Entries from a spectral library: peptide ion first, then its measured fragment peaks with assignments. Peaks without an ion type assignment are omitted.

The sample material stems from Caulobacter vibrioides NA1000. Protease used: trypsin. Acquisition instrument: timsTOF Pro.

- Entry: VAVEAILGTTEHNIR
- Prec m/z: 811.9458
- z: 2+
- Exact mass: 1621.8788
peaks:
371.195 | 130 internal AVEA
399.222 | 99 b4
442.263 | 66 a5
470.262 | 484 b5
539.299 | 68 y4
583.346 | 616 b6
668.350 | 145 y5
696.426 | 183 b7
726.896 | 79 y13++
769.401 | 93 y6
870.443 | 375 y7
927.458 | 1000 y8
1040.549 | 378 y9
1224.665 | 145 y11
1353.716 | 85 y12
Match confidence: 99%

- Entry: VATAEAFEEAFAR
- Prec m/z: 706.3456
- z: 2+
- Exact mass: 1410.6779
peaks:
272.159 | 146 b3
325.188 | 153 b4-H2O
373.169 | 238 internal ATAE
376.197 | 77 y3-NH3
393.224 | 247 y3
454.229 | 85 b5-H2O
464.264 | 274 y4
472.240 | 146 b5
525.269 | 200 b6-H2O
543.277 | 307 b6
593.301 | 475 y5
612.286 | 73 y11-H2O++
697.345 | 351 precursor-H2O++
722.344 | 402 y6
869.412 | 1000 y7
940.451 | 841 y8
1069.497 | 820 y9
1140.532 | 475 y10
1241.586 | 527 y11
Match confidence: 99%

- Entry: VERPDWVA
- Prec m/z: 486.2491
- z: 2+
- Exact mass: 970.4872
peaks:
385.222 | 54 b3
597.297 | 692 b5
755.383 | 255 a6
766.339 | 53 b6-NH3
783.380 | 1000 b6
872.422 | 32 y7
882.441 | 44 b7
Match confidence: 98%

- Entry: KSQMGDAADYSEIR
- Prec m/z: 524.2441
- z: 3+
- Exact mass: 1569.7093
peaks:
288.201 | 143 y2
324.148 | 56 b6++
417.249 | 82 y3
504.278 | 1000 y4
532.247 | 48 b5
647.281 | 507 b6
667.339 | 609 y5
700.307 | 143 b7-H2O
718.319 | 358 b7
764.366 | 84 y6-H2O
782.368 | 500 y6
853.402 | 51 y7
904.384 | 419 b9
Match confidence: 99%

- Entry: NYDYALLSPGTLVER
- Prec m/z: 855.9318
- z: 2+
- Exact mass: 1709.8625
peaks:
304.160 | 240 y2
393.140 | 234 b3
528.204 | 120 a4
556.203 | 172 b4
610.214 | 125 b5-NH3
627.237 | 365 b5
723.298 | 222 b6-NH3
771.434 | 1000 y7
858.466 | 792 y8
940.438 | 163 b8
971.541 | 308 y9
1084.639 | 176 y10
1710.860 | 209 precursor
Match confidence: 90%